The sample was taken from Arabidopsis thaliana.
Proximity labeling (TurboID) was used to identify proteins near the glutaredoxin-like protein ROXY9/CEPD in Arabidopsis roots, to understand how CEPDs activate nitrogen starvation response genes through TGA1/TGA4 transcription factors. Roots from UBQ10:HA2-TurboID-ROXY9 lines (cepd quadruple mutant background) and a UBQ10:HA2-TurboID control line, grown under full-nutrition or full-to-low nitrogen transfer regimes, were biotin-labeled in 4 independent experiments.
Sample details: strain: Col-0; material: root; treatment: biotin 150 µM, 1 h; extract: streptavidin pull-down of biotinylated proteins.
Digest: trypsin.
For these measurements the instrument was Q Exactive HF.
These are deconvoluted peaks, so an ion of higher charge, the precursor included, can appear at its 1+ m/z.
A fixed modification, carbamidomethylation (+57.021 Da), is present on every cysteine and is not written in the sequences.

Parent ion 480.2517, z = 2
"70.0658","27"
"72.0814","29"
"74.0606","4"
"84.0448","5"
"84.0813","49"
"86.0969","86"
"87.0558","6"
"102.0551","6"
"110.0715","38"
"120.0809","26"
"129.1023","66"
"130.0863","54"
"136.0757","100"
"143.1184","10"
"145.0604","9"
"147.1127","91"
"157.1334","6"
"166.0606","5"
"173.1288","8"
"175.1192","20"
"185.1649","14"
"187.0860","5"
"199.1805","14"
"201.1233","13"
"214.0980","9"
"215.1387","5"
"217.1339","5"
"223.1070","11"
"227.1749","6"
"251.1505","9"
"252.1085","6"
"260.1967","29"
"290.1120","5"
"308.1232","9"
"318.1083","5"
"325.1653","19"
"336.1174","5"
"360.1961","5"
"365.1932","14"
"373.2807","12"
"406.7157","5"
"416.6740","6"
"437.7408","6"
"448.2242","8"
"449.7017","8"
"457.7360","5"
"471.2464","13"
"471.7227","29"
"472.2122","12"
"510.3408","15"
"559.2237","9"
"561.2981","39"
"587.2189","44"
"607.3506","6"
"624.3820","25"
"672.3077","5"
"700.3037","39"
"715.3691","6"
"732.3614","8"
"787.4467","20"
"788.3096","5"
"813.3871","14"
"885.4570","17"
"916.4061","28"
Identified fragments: 147.1127 [y1], 260.1967 [y2], 373.2807 [y3], 510.3408 [y4], 624.3820 [y5], 787.4467 [y6], 437.7408 [y7²⁺], 336.1174 [b3], 587.2189 [b5], 700.3037 [b6], 813.3871 [b7], 129.1023 [y1-H2O], 130.0863 [y1-NH3], 607.3506 [y5-NH3], 318.1083 [b3-H2O], 145.0604 [a2], 308.1232 [a3], 559.2237 [a5], 672.3077 [a6], 471.2464 [precursor-H2O²⁺], 199.1805 [internal LI-CO], 227.1749 [internal LI], 251.1505 [internal HL], 252.1085 [internal NH], 365.1932 [internal NHL], 84.0813 [Imm-K-NH3], 86.0969 [Imm-L/I], 87.0558 [Imm-N], 110.0715 [Imm-H], 136.0757 [Imm-Y]
Match: [+27.9949]-GSYNHLIK (medium, 75%); or GS[+27.9949]YNHLIK (very low, 10%)
The doubt is over which residue is modified.
Precursor neutral mass: 958.489 Da